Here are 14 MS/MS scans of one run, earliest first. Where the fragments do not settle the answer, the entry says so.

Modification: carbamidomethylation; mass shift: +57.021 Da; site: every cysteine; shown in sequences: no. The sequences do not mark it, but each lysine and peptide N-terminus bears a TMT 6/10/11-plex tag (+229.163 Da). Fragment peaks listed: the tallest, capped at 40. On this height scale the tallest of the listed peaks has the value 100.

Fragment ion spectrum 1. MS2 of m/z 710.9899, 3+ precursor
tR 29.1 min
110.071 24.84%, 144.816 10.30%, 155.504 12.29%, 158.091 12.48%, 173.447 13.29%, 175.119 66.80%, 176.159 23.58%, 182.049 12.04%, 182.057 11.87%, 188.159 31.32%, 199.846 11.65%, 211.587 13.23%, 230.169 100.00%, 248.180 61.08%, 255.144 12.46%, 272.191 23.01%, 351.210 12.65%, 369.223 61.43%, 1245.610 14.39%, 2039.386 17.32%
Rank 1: unidentified

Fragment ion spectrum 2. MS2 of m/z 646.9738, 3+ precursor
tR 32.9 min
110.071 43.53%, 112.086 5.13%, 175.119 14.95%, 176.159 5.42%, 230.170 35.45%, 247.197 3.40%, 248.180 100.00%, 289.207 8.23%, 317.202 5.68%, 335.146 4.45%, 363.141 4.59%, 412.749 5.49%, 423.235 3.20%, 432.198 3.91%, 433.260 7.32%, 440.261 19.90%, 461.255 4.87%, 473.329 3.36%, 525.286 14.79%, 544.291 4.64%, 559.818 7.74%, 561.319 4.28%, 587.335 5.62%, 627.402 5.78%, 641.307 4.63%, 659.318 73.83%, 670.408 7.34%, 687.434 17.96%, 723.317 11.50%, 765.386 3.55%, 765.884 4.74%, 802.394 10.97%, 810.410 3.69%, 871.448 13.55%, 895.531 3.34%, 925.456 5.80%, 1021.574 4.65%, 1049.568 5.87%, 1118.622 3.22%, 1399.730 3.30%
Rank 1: unidentified

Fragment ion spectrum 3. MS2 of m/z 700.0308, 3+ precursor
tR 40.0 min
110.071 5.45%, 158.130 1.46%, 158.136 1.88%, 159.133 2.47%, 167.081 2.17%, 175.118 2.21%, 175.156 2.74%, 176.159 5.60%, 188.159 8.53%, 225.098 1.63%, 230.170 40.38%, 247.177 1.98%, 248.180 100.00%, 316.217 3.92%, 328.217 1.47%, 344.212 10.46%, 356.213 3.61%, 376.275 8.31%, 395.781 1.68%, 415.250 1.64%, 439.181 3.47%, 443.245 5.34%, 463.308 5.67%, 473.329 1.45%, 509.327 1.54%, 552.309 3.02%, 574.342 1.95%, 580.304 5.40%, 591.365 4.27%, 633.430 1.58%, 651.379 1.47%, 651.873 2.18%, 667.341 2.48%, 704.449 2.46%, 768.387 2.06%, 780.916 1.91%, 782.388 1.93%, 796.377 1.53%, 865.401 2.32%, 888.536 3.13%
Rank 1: NPPENSDS[Phospho]GTGKK (long shot, 15%); NPPENSDSGT[Phospho]GKK (long shot, 10%)
Too few site-determining ions to place the modification firmly.
Fragment matches for the first candidate:
110.071 5.45% (?), 158.130 1.46% (?), 158.136 1.88% (?), 159.133 2.47% (?), 167.081 2.17% (?), 175.118 2.21% (?), 175.156 2.74% (?), 176.159 5.60% (?), 188.159 8.53% (?), 225.098 1.63% (?), 230.170 40.38% (cleaved tag), 247.177 1.98% (?), 248.180 100.00% (?), 316.217 3.92% (a1+), 328.217 1.47% (?), 344.212 10.46% (b1+), 356.213 3.61% (?), 376.275 8.31% (y1+), 395.781 1.68% (y3++), 415.250 1.64% (?), 439.181 3.47% (?), 443.245 5.34% (?), 463.308 5.67% (?), 473.329 1.45% (?), 509.327 1.54% (y6-H3PO4++), 552.309 3.02% (?), 574.342 1.95% (?), 580.304 5.40% (?), 591.365 4.27% (?), 633.430 1.58% (?), 651.379 1.47% (?), 651.873 2.18% (?), 667.341 2.48% (?), 704.449 2.46% (?), 768.387 2.06% (?), 780.916 1.91% (?), 782.388 1.93% (?), 796.377 1.53% (?), 865.401 2.32% (?), 888.536 3.13% (?)

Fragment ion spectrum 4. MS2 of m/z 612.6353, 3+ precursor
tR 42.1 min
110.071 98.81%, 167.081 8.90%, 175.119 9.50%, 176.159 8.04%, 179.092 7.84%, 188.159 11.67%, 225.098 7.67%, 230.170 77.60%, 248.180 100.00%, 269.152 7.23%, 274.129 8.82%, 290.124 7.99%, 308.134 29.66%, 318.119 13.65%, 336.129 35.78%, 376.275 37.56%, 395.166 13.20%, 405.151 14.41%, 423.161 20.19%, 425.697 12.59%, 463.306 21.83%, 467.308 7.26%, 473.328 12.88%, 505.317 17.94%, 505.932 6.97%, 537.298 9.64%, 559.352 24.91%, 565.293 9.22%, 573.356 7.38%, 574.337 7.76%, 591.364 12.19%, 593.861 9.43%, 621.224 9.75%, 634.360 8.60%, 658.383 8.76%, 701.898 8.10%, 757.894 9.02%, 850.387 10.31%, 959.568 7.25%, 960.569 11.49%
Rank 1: unknown

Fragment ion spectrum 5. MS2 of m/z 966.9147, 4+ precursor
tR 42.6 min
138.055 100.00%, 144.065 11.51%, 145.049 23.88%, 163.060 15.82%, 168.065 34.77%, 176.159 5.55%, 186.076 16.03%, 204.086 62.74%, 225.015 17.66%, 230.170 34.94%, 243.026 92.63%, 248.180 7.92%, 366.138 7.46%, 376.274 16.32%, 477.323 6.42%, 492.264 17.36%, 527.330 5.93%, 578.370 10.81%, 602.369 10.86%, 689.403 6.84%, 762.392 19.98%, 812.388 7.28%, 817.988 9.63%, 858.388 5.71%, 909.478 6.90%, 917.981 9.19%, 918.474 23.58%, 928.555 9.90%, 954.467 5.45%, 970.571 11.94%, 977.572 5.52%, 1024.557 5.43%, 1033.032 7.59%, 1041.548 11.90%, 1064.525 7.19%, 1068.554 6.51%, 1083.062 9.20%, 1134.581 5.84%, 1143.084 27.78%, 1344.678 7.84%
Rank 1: not identified

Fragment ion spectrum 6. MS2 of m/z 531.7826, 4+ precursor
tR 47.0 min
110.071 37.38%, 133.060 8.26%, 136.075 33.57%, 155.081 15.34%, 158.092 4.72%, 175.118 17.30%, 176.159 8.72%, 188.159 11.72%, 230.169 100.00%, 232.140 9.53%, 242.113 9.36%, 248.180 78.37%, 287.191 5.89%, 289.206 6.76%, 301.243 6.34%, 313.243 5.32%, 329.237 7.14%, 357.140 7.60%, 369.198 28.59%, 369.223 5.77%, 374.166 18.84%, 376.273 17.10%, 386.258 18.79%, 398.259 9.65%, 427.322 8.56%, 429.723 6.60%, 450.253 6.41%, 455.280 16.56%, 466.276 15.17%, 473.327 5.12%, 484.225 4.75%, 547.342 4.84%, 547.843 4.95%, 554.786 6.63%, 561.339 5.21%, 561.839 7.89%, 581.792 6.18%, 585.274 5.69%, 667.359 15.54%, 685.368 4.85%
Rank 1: unknown

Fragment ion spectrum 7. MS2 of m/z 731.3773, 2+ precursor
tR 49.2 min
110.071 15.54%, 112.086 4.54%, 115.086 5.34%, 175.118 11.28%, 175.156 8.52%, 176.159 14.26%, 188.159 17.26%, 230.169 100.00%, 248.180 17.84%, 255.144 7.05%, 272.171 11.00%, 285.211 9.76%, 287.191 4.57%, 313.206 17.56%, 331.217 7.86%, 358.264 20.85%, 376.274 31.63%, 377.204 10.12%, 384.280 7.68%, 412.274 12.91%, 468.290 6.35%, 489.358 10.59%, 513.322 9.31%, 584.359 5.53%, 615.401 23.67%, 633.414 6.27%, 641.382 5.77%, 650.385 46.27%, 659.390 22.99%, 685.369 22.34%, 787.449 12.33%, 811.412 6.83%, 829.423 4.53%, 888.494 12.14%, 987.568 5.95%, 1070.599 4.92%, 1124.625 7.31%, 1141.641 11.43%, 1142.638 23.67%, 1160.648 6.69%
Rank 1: TS[Phospho]LSLDCK (long shot, 25%); T[Phospho]SLSLDCK (long shot, 10%); TSCARRDNPR (long shot, 5%)
Fragment matches for the first candidate:
110.071 15.54% (?), 112.086 4.54% (?), 115.086 5.34% (?), 175.118 11.28% (?), 175.156 8.52% (?), 176.159 14.26% (?), 188.159 17.26% (?), 230.169 100.00% (cleaved tag), 248.180 17.84% (?), 255.144 7.05% (?), 272.171 11.00% (?), 285.211 9.76% (?), 287.191 4.57% (?), 313.206 17.56% (?), 331.217 7.86% (b1+), 358.264 20.85% (y1-H2O+), 376.274 31.63% (y1+), 377.204 10.12% (?), 384.280 7.68% (?), 412.274 12.91% (?), 468.290 6.35% (?), 489.358 10.59% (?), 513.322 9.31% (b3-H3PO4+), 584.359 5.53% (?), 615.401 23.67% (?), 633.414 6.27% (?), 641.382 5.77% (?), 650.385 46.27% (?), 659.390 22.99% (?), 685.369 22.34% (?), 787.449 12.33% (?), 811.412 6.83% (b5+), 829.423 4.53% (?), 888.494 12.14% (?), 987.568 5.95% (?), 1070.599 4.92% (?), 1124.625 7.31% (?), 1141.641 11.43% (?), 1142.638 23.67% (?), 1160.648 6.69% (?)

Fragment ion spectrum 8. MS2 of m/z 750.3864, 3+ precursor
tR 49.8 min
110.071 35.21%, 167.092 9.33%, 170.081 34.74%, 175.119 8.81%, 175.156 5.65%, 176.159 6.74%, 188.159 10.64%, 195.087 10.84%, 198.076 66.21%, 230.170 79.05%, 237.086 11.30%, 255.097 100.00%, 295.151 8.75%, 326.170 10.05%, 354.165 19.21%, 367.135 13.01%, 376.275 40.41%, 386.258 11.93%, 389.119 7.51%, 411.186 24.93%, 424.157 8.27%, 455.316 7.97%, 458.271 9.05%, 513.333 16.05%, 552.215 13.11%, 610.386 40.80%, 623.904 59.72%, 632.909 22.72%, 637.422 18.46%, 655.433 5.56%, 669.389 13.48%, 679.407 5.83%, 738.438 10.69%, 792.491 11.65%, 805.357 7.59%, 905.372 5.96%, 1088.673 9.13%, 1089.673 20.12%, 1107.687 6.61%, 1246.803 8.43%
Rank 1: no peptide assigned

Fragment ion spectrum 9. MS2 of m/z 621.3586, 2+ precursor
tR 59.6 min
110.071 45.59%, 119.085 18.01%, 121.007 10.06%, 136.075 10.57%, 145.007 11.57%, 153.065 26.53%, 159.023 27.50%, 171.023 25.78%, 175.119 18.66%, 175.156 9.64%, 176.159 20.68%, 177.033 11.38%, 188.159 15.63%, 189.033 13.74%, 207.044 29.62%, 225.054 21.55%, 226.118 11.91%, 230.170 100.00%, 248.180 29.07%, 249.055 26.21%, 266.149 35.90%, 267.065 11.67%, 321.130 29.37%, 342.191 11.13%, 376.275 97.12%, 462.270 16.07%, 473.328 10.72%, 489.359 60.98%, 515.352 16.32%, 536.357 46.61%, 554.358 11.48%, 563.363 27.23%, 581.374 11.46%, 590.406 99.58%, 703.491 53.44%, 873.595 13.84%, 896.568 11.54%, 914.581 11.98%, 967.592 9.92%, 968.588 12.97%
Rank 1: unknown

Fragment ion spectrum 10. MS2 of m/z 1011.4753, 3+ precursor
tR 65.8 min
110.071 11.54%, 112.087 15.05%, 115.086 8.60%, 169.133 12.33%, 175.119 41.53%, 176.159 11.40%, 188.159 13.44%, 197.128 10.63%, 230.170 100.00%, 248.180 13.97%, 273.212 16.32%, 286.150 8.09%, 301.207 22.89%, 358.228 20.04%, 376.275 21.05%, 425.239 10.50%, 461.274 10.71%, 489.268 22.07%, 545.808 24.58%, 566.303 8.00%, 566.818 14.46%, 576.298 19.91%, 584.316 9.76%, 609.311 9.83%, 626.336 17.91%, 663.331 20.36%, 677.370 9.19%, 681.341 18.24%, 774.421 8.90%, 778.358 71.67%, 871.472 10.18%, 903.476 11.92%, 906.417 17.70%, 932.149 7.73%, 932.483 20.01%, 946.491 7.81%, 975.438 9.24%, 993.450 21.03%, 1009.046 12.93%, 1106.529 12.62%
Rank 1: no peptide assigned

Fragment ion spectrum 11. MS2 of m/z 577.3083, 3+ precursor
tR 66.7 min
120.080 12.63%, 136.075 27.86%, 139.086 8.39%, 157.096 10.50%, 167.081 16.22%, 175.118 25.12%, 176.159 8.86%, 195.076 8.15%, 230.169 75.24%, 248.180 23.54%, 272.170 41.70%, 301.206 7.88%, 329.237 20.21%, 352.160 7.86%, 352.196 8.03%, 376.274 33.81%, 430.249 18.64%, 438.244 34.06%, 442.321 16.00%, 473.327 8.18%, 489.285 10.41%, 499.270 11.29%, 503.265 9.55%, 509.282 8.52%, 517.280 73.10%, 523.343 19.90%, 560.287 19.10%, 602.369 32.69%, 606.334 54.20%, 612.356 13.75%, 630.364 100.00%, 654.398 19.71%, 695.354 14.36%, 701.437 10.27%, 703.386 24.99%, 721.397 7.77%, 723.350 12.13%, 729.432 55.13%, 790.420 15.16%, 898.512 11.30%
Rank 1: not identified

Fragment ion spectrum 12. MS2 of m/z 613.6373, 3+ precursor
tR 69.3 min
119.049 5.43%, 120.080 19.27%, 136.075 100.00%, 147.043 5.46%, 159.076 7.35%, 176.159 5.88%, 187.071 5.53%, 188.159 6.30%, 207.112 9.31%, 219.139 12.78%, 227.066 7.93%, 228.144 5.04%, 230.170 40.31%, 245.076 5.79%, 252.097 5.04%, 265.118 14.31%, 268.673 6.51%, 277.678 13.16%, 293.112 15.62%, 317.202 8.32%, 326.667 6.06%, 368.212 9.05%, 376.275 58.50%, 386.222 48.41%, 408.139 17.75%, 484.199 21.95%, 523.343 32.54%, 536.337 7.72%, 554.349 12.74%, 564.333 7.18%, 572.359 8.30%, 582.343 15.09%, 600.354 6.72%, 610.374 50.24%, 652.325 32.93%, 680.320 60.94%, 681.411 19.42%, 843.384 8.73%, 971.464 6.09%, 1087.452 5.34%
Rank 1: not identified

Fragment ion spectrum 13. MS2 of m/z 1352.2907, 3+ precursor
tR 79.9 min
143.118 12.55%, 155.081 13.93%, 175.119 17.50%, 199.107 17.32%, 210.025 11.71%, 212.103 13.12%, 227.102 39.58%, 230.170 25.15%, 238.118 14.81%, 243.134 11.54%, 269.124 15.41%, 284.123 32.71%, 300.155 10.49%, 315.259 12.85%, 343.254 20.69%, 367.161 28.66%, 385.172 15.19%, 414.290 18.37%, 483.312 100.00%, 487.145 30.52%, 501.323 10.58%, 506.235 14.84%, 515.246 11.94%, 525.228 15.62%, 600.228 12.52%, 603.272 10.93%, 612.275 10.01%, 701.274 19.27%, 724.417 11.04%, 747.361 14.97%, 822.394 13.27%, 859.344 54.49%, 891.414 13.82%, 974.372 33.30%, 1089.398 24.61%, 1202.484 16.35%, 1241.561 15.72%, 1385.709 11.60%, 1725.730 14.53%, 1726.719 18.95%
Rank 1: unidentified

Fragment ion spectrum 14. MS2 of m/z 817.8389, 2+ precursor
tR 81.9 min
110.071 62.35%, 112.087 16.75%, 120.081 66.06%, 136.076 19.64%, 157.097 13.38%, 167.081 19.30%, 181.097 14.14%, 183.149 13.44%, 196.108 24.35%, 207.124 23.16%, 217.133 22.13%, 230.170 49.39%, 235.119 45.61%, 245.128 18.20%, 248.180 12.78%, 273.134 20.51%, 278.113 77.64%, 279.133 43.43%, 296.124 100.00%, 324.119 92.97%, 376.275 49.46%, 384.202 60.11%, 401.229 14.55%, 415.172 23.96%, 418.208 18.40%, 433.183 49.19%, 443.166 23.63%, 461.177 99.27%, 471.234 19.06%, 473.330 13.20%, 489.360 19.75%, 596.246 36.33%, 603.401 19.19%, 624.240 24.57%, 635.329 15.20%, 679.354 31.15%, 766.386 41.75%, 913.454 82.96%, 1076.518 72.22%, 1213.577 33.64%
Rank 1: unknown

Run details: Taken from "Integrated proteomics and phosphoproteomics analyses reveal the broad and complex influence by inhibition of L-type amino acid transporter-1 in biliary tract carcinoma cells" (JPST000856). Source species: Homo sapiens. Sample conditions: strain: KKU-100; material: biliary tract cancer cells; extract: IMAC phosphopeptide enrichment. Proteolysis was carried out with trypsin. What were the spectra measured on? Q Exactive.